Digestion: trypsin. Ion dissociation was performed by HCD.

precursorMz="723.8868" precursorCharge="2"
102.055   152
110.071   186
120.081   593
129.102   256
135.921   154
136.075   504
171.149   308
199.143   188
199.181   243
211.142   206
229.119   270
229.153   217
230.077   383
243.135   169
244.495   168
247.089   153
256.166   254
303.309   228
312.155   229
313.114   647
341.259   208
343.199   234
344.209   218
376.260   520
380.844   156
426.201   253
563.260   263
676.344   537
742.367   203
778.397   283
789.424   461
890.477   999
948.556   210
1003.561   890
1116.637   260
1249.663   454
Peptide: NDTLLTLLEC(+57.02)VR
Reliability: 99%
Modified residues: carbamidomethylation on C10; Formula: C61H107N17O21S; Cleavages seen: 7 of 11; Precursor neutral mass: 1445.759 Da; Residues whose order the peaks leave open: N1-D2, E9-R12
Identified fragments:
y4+: 563.26
y5+: 676.34
y6+: 789.42
y7+: 890.48
y8+: 1003.56
y9+: 1116.64
b2+: 230.08
b3-H2O+: 313.11
b4-H2O+: 426.20
int(LE): 243.14
immonium E: 102.06